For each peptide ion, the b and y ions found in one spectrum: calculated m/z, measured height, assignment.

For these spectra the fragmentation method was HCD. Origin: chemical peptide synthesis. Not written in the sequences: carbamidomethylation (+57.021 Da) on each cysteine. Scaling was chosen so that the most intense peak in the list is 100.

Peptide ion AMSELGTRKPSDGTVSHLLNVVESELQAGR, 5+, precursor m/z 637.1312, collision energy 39
175.1190 50 y1
203.0849 21 b2
232.1404 31 y2
272.6637 7 y5^2
290.1169 9 b3
303.1775 77 y3
419.1595 9 b4
431.2361 100 y4
536.2844 9 b10^2
544.3202 90 y5
585.6212 38 b17^3
601.3122 9 y11^2
623.3159 39 b18^3
637.3139 78 b12^2
661.0106 21 b19^3
673.3628 24 y6
675.3517 8 y19^3
699.0249 77 b20^3
732.0477 23 b21^3
760.3948 52 y7
782.9257 12 y14^2
809.3987 39 b16^2
826.4418 6 y15^2
831.4454 5 y23^3
846.4138 7 b8
877.9282 49 b17^2
889.4374 51 y8
934.4702 23 b18^2
974.5088 16 b9
991.0122 10 b19^2
1012.5240 6 y19^2
1048.0337 14 b20^2
1071.5615 14 b10
1097.5679 8 b21^2
1273.6205 8 b12

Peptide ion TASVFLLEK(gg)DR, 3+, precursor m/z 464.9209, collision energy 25
173.0921 42 b2
175.1190 6 y1
260.1241 5 b3
266.6455 3 y3^2
290.1459 15 y2
331.1668 4 y4^2
359.1925 6 b4
387.7089 23 y5^2
444.2509 9 y6^2
506.2609 12 b5
517.7851 41 y7^2
532.2838 43 y3
567.3193 6 y8^2
610.8353 30 y9^2
619.3450 10 b6
646.3539 7 y10^2
661.3264 100 y4
732.4291 1 b7
774.4105 67 y5
887.4945 22 y6
1034.5629 19 y7

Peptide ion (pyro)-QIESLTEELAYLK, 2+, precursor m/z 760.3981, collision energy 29
147.1128 22 y1
225.1234 20 b2
260.1969 21 y2
354.1660 20 b3
423.2602 30 y3
441.1980 30 b4
494.2973 18 y4
554.2820 6 b5
607.3813 12 y5
655.3297 20 b6
736.4240 20 y6
784.3723 3 b7
865.4666 33 y7
913.4149 8 b8
966.5142 100 y8
1026.4990 7 b9
1079.5983 20 y9
1097.5361 3 b10
1166.6304 17 y10

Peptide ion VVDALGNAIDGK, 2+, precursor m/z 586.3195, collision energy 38
147.1128 9 y1
199.1441 67 b2
204.1343 64 y2
314.1711 79 b3
319.1612 87 y3
385.2082 18 b4
432.2453 42 y4
503.2824 33 y5
617.3253 19 y6
674.3468 100 y7
740.3937 2 b8
787.4308 39 y8
858.4680 28 y9
973.4949 62 y10
1072.5634 9 y11

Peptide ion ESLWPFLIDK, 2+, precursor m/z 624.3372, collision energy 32
147.1128 5 y1
217.0819 11 b2
262.1397 13 y2
330.1660 8 b3
366.7182 6 y6^2
375.2238 16 y3
488.3079 13 y4
516.2453 4 b4
635.3763 6 y5
732.4291 100 y6
918.5084 19 y7
1031.5924 3 y8

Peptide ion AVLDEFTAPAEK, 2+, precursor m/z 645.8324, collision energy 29
147.1128 5 y1
171.1128 75 b2
276.1554 5 y2
284.1969 15 b3
347.1925 4 y3
399.2238 11 b4
444.2453 100 y4
446.7242 2 y8^2
515.2824 35 y5
528.2664 5 b5
560.7797 8 y10^2
616.3301 56 y6
675.3348 2 b6
763.3985 58 y7
776.3825 1 b7
847.4196 1 b8
892.4411 40 y8
1007.4680 81 y9
1120.5521 58 y10

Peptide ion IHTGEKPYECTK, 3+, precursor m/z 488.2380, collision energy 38
147.1128 17 y1
248.1605 16 y2
251.1503 75 b2
352.1979 6 b3
399.1786 30 y6^2
408.1911 37 y3
463.2260 7 y7^2
527.7473 1 y8^2
537.2337 32 y4
556.2581 6 y9^2
606.7819 19 y10^2
675.3113 2 y11^2
700.2971 49 y5
797.3498 100 y6
925.4448 8 y7
1054.4874 1 y8
1111.5088 4 y9
1212.5565 1 y10

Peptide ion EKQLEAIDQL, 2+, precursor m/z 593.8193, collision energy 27
132.1019 43 y1
258.1448 16 b2
260.1605 50 y2
350.1872 8 b6^2
375.1874 70 y3
386.2034 19 b3
406.7292 3 b7^2
464.2427 22 b8^2
488.2715 15 y4
499.2875 33 b4
528.2720 21 b9^2
559.3086 26 y5
628.3301 48 b5
688.3512 16 y6
699.3672 63 b6
801.4352 5 y7
812.4512 100 b7
927.4782 79 b8
929.4938 6 y8
1055.5367 41 b9

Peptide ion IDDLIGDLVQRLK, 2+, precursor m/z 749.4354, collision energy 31
147.1128 6 y1
229.1183 13 b2
260.1969 4 y2
344.1452 90 b3
416.2980 8 y3
457.2293 56 b4
464.7823 4 y8^2
521.3244 13 y9^2
544.3566 14 y4
570.3134 7 b5
577.8664 16 y10^2
619.8406 3 b11^2
627.3348 2 b6
635.3799 27 y11^2
643.4250 14 y5
692.8934 16 y12^2
742.3618 7 b7
756.5090 24 y6
855.4458 2 b8
871.5359 13 y7
928.5574 100 y8
954.5142 1 b9
1041.6415 35 y9
1154.7256 4 y10
1238.6740 3 b11
1269.7526 5 y11
1351.7579 2 b12
1384.7794 3 y12

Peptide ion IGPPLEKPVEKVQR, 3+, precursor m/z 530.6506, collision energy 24
171.1128 12 b2
268.1656 4 b3
492.3035 8 y8^2
607.3450 4 b6
613.3668 8 y10^2
661.8932 100 y11^2
710.4196 42 y12^2
738.9303 79 y13^2

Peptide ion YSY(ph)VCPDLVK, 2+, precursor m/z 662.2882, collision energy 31
147.1128 64 y1
246.1812 26 y2
251.1026 38 b2
359.2653 22 y3
474.2922 5 y4
494.1323 52 b3
571.3450 100 y5
580.7565 37 y9^2
593.2007 27 b4
731.3756 94 y6
753.2314 16 b5
830.4440 73 y7
965.3110 14 b7
1073.4738 74 y8
1160.5057 55 y9

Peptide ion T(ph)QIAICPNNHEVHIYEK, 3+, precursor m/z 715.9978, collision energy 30
147.1128 5 y1
276.1554 6 y2
310.0799 3 b2
423.1639 2 b3
439.2187 14 y3
527.7695 1 y8^2
552.3028 5 y4
641.8124 2 y10^2
689.3617 7 y5
690.3387 38 y11^2
770.3541 49 y12^2
788.4301 6 y6
826.8961 34 y13^2
854.3873 5 b14^2
862.4147 100 y14^2
917.4727 5 y7
918.9567 56 y15^2
982.9860 7 y16^2
1054.5316 4 y8
1379.6703 10 y11

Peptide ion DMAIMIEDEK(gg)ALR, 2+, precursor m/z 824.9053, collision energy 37
175.1190 17 y1
247.0747 100 b2
288.2030 4 y2
318.1118 97 b3
359.2401 7 y3
431.1959 17 b4
562.2364 2 b5
601.3780 16 y4
730.4206 34 y5
845.4476 26 y6
974.4902 48 y7
1087.5742 46 y8
1218.6147 61 y9
1331.6987 11 y10
1402.7358 4 y11

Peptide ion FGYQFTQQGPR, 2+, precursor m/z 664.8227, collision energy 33
175.1190 4 y1
205.0972 17 b2
272.1717 10 y2
329.1932 31 y3
343.6826 1 y6^2
368.1605 16 b3
457.2518 20 y4
481.2462 2 y8^2
496.2191 9 b4
562.7778 1 y9^2
585.3104 23 y5
643.2875 2 b5
686.3580 67 y6
833.4265 100 y7
961.4850 40 y8
1124.5483 6 y9
1181.5698 11 y10